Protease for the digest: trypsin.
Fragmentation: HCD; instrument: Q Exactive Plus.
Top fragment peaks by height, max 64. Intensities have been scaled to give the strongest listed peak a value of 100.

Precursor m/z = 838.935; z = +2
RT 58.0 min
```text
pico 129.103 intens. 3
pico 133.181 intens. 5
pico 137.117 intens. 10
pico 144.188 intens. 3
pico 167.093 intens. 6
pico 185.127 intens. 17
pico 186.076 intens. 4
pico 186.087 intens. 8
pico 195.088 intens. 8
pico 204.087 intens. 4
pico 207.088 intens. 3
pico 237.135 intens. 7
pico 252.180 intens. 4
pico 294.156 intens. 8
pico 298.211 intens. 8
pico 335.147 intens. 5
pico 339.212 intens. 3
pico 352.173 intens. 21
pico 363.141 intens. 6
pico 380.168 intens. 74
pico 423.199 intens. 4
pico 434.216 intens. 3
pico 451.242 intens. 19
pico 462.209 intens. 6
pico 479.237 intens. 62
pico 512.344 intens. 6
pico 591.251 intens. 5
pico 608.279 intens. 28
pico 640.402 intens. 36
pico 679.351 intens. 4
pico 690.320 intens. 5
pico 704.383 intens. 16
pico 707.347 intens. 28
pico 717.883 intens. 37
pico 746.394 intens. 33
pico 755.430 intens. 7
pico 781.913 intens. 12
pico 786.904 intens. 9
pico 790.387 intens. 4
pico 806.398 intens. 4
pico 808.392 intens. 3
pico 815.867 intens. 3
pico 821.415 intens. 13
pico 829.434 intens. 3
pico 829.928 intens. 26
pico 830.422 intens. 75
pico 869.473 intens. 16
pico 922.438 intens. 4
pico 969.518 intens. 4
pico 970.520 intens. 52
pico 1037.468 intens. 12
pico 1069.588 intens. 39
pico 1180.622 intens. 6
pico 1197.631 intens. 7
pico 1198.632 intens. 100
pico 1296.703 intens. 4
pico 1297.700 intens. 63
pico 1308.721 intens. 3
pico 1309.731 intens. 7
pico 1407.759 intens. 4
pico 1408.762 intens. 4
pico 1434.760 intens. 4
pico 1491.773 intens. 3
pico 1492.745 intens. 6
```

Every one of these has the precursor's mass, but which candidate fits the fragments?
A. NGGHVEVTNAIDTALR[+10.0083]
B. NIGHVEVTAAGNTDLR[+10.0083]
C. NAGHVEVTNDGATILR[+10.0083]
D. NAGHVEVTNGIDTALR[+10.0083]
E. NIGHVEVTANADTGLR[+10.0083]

Choose C, NAGHVEVTNDGATILR[+10.0083]. The b and y ions that match come to 5 for A, 5 for B, 24 for C, 22 for D and 5 for E.

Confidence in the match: secure, 99%
Annotation: [(167.093, "internal GH-CO"), (185.127, "y1"), (186.087, "b2"), (195.088, "internal GH"), (237.135, "internal HV"), (294.156, "internal GHV"), (298.211, "y2"), (352.173, "a4"), (363.141, "b4-NH3"), (380.168, "b4"), (423.199, "internal GHVE"), (451.242, "a5"), (462.209, "b5-NH3"), (479.237, "b5"), (512.344, "y4"), (591.251, "b6-NH3"), (608.279, "b6"), (640.402, "y6"), (679.351, "a7"), (707.347, "b7"), (717.883, "y13++"), (746.394, "y14++"), (755.430, "y7"), (781.913, "y15++"), (790.387, "b8-H2O"), (808.392, "b8"), (829.928, "parent-H2O++"), (830.422, "parent-NH3++"), (869.473, "y8"), (922.438, "b9"), (970.520, "y9"), (1037.468, "b10"), (1069.588, "y10"), (1180.622, "y11-H2O"), (1198.632, "y11"), (1297.700, "y12"), (1434.760, "y13"), (1491.773, "y14"), (1492.745, "b15")]